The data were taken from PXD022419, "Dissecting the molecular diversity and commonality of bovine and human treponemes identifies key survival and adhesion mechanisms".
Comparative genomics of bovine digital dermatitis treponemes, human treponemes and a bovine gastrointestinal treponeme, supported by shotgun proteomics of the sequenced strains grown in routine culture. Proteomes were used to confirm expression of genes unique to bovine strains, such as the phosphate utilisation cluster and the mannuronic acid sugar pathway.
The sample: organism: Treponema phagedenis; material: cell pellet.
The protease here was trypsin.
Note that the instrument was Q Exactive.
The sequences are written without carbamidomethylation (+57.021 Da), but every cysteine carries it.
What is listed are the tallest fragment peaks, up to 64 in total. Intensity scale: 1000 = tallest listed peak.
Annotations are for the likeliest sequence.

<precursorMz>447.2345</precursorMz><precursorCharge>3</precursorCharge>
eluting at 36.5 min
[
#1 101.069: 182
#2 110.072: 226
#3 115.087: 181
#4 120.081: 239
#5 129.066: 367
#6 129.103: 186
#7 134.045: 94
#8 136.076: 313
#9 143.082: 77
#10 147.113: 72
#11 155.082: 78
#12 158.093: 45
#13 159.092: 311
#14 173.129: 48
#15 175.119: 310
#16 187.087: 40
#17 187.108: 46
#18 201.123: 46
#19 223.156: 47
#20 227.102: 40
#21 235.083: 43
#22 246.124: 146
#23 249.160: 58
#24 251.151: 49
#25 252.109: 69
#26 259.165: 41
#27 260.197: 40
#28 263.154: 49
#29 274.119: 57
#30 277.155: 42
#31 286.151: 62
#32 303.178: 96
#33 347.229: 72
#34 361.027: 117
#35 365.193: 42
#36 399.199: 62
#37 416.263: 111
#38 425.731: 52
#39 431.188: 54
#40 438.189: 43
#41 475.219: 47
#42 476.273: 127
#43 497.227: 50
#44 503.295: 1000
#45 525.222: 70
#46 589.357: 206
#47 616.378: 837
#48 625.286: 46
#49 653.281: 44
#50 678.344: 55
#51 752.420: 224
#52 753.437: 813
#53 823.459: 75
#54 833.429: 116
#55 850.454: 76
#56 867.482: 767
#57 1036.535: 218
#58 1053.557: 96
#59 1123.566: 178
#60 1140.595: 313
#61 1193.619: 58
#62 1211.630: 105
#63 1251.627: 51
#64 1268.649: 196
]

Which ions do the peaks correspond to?
101.069: a2, 110.072: imm. H, 129.066: b2, 158.093: y1-NH3, 159.092: imm. W, 173.129: int. IS-CO, 175.119: y1, 201.123: int. IS, 223.156: int. HI-CO, 246.124: int. SW-CO, 251.151: int. HI, 252.109: int. NH, 274.119: int. SW, 286.151: y2-NH3, 303.178: y2, 365.193: int. NHI, 416.263: y3, 425.731: y7-NH3^2, 438.189: int. WNH, 503.295: y4, 525.222: int. SWNH, 616.378: y5, 753.437: y6, 850.454: y7-NH3, 867.482: y7, 1036.535: y8-NH3, 1053.557: y8, 1123.566: y9-NH3, 1140.595: y9, 1193.619: y10-H2O, 1211.630: y10, 1251.627: y11-NH3, 1268.649: y11

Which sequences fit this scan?
- AGASWNHISIQR [99%]
Likely co-fragmented peptide: AAYLESIK (2+, m/z 447.75): 143.082: b2, 147.113: y1, 260.197: y2, 347.229: y3, 476.273: y4, 589.357: y5, 752.420: y6, 823.459: y7